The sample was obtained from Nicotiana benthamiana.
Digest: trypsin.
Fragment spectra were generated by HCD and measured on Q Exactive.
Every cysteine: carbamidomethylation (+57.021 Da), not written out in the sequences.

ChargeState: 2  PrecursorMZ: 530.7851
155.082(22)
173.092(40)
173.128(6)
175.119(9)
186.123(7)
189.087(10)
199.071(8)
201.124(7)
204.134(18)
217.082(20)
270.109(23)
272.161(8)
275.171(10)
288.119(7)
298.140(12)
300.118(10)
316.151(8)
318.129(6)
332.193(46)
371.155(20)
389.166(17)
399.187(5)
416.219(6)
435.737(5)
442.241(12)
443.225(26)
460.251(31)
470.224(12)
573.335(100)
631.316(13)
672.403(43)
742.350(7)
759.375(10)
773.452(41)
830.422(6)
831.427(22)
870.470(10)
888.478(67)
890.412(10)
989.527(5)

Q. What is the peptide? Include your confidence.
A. ATDTVIQGAGK - 0.99

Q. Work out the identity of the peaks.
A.
573.34: y6
888.48: y9
332.19: y4
672.40: y7
773.45: y8
173.09: b2
460.25: y5
443.23: y5-NH3
270.11: b3-H2O
155.08: b2-H2O
371.16: b4-H2O
217.08: internal TD
204.13: y2
389.17: b4
470.22: b5-H2O
298.14: internal DTV-H2O
189.09: internal TD-CO
870.47: y9-H2O
275.17: y3
300.12: internal TDT-H2O
316.15: internal DTV
199.07: internal TD-H2O
186.12: y2-H2O
288.12: b3
201.12: internal TV
318.13: internal TDT
173.13: internal TV-CO
435.74: y9-H2O++
989.53: y10

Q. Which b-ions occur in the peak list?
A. b2, b3 and b4.

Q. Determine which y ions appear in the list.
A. y2, y3, y4, y5, y6, y7, y8, y9 and y10.